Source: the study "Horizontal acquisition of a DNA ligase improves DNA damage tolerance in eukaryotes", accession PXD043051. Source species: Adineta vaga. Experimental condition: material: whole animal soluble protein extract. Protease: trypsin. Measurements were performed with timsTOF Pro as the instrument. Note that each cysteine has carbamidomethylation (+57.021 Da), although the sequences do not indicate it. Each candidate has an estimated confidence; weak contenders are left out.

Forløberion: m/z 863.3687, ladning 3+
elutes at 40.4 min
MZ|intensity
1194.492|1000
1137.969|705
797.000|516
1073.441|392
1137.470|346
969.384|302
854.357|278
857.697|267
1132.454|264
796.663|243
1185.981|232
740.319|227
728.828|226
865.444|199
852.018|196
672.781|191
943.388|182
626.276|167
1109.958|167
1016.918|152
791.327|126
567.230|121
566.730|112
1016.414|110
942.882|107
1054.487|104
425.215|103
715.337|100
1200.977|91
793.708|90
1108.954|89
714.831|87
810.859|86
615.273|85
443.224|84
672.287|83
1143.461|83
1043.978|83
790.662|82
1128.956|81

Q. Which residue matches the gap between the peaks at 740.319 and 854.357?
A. The distance between the peaks is 114.038, which fits the residue mass of asparagine (N), 114.043.

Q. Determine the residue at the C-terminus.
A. R, arginine.

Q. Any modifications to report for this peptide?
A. Modifications to report: none.

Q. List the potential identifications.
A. SINGANFSEHDGNLYDNNCYQR
Conf.: 0.99

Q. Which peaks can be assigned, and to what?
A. b5-H2O 425.22; b5 443.22; y8++ 566.73; y8++ iso1 567.23; b12++ 615.27; y4 626.28; b13++ 672.29; b14++ 728.83; y5 740.32; y20+++ 796.66; y20+++ iso1 797.00; y6 854.36; prec-NH3+++ 857.70; y15++ 942.88; y15++ iso1 943.39; y7 969.38; y16++ 1016.41; y16++ iso1 1016.92; y17++ 1073.44; y18++ 1108.95; y19-NH3++ 1128.96; y8 1132.45; y19++ 1137.47; y19++ iso1 1137.97; b20++ 1143.46; y20-NH3++ 1185.98; y20++ 1194.49